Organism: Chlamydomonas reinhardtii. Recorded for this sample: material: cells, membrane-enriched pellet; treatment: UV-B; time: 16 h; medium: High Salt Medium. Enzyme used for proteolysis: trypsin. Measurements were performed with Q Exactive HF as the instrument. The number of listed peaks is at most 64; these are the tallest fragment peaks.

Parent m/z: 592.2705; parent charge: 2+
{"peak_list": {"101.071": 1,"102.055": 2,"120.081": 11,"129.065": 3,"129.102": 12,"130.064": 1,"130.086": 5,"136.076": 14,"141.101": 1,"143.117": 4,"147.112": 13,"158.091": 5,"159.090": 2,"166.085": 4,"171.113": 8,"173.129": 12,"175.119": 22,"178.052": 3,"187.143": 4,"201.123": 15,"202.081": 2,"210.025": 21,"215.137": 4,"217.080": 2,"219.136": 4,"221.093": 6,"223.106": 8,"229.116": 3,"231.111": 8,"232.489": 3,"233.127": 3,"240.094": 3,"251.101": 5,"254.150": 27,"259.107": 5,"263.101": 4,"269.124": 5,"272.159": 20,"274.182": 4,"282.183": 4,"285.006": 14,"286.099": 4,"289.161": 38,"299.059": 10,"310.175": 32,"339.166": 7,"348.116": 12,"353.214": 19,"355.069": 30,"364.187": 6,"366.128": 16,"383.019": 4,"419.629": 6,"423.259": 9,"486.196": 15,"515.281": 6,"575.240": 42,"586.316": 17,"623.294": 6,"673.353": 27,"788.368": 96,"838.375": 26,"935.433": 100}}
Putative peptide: M[+15.9949]TFDSYLYK
Confidence in the match: secure, 99%
Mods: oxidation on M1; Error: -0.2 ppm; Share of listed intensity explained: 24%; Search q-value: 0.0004; Protein match: Geranylgeranyl diphosphate reductase, chloroplastic (CHLRE_01g050950v5, A8HNE8)
Peaks accounted for:
147.11: y1
310.18: y2
423.26: y3
586.32: y4
673.35: y5
129.10: y1-H2O
130.09: y1-NH3
221.09: a2
223.11: int. SY-CO
251.10: int. SY
263.10: int. FD
348.12: int. DSY-H2O
364.19: int. SYL
366.13: int. DSY
120.08: Imm-F
136.08: Imm-Y